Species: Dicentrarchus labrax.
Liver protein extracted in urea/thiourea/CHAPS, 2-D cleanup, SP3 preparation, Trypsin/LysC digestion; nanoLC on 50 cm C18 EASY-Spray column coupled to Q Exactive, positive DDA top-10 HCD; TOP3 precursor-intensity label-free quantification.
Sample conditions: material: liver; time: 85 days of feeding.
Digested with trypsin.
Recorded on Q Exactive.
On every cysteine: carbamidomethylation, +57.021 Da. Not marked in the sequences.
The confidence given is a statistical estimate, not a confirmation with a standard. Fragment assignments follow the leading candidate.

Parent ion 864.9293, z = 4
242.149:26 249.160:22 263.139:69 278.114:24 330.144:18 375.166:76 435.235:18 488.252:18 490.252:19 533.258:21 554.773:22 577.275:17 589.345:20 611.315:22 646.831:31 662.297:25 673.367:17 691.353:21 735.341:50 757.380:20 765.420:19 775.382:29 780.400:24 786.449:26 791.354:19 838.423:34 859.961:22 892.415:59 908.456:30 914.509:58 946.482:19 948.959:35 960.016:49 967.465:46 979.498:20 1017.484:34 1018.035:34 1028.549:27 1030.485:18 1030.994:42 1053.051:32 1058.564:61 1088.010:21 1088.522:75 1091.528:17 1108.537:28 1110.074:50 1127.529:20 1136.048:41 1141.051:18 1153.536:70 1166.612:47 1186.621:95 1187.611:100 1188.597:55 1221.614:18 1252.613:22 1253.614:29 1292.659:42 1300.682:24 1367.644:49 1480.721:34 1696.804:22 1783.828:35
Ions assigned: 691.353 [y5] | 838.423 [y6] | 967.465 [y7] | 1153.536 [y8] | 577.275 [y8 2+] | 1252.613 [y9] | 1367.644 [y10] | 1480.721 [y11] | 1696.804 [y13] | 1783.828 [y14] | 892.415 [y14 2+] | 948.959 [y15 2+] | 1030.485 [y16 2+] | 1136.048 [y18 2+] | 735.341 [b7] | 1058.564 [b10] | 1186.621 [b11] | 1127.529 [y18-NH3 2+] | 375.166 [PNY internal] | 488.252 [PNYL internal] | 673.367 [PLDHPI internal] | 1030.994 [y16 2+ 13C] | 1253.614 [y9 13C]
First choice: SANPLDHPILQPNYLSTDIDVWEFRECVK
How sure: confident
Also possible: -
Mods: only the fixed ones; Molecular formula: C155H234N40O48S; Calculated mass: 3455.6820 Da; Share of listed intensity explained: 41%; From protein: Choline dehydrogenase (chdh, A0A8P4KQV1); Species: Dicentrarchus labrax